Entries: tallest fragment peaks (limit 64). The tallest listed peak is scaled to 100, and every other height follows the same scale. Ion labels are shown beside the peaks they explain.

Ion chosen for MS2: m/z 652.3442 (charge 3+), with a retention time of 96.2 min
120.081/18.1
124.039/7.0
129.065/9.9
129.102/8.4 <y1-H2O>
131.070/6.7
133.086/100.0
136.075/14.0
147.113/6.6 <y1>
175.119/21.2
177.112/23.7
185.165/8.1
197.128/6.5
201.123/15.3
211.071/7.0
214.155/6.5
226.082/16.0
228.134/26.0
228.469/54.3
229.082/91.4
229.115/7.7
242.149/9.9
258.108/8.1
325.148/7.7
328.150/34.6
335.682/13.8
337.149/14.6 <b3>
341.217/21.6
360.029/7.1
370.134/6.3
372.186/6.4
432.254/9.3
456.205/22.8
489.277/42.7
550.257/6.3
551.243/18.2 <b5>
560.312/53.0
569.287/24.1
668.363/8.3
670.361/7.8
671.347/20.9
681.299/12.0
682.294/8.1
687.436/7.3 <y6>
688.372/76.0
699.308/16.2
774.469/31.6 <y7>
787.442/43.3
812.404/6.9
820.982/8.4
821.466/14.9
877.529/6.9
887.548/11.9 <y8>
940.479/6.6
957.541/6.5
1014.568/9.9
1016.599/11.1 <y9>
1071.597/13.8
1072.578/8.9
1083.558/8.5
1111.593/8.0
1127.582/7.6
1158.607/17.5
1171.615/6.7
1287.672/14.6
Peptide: [Gln->pyro-Glu]-QPQVDM[Oxidation]LQEISNSLLIK
Conf.: high, 90%
Mods: cyclisation to pyroglutamate on the N-terminus and oxidation on M6 | Chemical formula: C85H143N21O29S | Precursor error: +1.3 ppm | Matched intensity: 9% | Cleavages seen: 7 of 16 | Source protein: Nesprin-2 (SYNE2, Q8WXH0) | Position in protein: 6717-6733 | Neutral mass: 1954.011 Da | Order not fixed by the main ion series: Q1-Q3, V4-D5, M6-Q8, N12-I16

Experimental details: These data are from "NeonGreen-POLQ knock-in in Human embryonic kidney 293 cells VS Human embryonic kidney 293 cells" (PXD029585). Sample from Homo sapiens. The sample: strain: HEK-293T; material: nuclear extract; extract: mNeonGreen-Trap immunoprecipitation. Protein cleavage by trypsin. Which instrument and fragmentation? Orbitrap Exploris 480 and HCD.